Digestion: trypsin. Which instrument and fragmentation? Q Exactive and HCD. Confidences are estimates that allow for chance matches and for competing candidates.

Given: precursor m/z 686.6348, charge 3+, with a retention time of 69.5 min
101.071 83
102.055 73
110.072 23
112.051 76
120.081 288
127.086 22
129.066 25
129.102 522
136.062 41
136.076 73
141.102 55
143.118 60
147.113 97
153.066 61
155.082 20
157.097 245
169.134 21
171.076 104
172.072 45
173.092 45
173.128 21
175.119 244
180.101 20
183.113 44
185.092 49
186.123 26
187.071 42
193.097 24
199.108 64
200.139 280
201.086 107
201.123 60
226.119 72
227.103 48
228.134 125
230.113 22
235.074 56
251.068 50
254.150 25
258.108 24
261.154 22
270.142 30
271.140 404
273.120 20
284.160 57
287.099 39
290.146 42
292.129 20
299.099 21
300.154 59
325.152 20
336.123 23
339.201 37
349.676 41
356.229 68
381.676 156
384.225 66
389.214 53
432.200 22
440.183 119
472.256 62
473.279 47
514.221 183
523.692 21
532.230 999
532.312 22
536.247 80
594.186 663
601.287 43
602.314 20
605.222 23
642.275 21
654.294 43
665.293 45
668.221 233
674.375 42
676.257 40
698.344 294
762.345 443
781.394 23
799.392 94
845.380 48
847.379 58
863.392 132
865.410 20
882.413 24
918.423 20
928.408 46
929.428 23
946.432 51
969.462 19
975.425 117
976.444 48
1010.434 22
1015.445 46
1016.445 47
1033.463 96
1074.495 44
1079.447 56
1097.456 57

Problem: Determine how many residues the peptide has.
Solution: 19 residues long.

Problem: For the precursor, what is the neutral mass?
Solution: 2056.883 Da, where the mass equals 3 times (m/z − 1.00728).

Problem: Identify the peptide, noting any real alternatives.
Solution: GVNINGDSGFSM(+15.99)TPEM(+15.99)VDR [0.99]

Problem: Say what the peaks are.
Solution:
175.119 y1+
290.146 y2+
389.214 y3+
536.247 y4+
665.293 y5+
762.345 y6+
381.676 y6++
863.392 y7+
432.200 y7++
1010.434 y8+
1097.456 y9+
157.097 b2+
271.140 b3+
384.225 b4+
273.120 y2-NH3+
698.344 y6-CH4SO+
349.676 y6-CH4SO++
799.392 y7-CH4SO+
845.380 y7-H2O+
946.432 y8-CH4SO+
1033.463 y9-CH4SO+
1079.447 y9-H2O+
642.275 y11-H2O++
129.102 a2+
356.229 a4+
287.099 int. NGD
292.129 int. SGF
336.123 int. SM(+15.99)T
102.055 immonium E
120.081 immonium F

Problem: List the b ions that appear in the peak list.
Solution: b2, b3 and b4.

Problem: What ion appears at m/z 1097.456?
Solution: Peak at m/z 1097.456, assigned y9+: the last 9 residues (SMTPEMVDR), charge 1+.

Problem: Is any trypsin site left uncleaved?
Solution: None present.